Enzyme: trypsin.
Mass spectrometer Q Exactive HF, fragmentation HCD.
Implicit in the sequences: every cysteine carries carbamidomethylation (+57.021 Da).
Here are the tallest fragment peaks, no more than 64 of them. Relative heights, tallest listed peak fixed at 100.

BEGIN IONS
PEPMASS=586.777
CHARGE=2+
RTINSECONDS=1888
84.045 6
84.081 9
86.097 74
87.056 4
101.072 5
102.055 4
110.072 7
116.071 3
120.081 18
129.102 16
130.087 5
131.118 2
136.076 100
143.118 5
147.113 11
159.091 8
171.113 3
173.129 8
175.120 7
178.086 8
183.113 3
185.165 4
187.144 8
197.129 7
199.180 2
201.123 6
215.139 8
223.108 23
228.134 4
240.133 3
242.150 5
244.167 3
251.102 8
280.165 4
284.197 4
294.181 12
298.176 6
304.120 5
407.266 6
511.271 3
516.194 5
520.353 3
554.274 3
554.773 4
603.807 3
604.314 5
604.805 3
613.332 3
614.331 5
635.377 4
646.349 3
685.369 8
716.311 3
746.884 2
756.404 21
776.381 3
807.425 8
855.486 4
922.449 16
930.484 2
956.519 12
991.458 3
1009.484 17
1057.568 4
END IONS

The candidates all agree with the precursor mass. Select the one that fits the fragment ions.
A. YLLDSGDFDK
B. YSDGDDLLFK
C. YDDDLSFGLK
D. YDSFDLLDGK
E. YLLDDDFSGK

B, YSDGDDLLFK. The b and y ions that match come to 2 for A, 9 for B, 2 for C, 3 for D and 2 for E.

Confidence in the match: 99%
Ions assigned: 136.076: immonium Y, 86.097: immonium L/I, 223.108: a2, 120.081: immonium F, 1009.484: y9, 129.102: y1-H2O, 922.449: y8, 294.181: y2, 147.113: y1, 84.081: immonium K-NH3, 251.102: b2, 807.425: y7, 407.266: y3, 130.087: y1-NH3, 635.377: y5, 520.353: y4
Looks chimeric with: ITTVAAYIYR, 2+, precursor 585.83. Ions: 175.120: y1, 215.139: b2, 614.331: y4, 685.369: y5, 756.404: y6, 956.519: y8, 1057.568: y9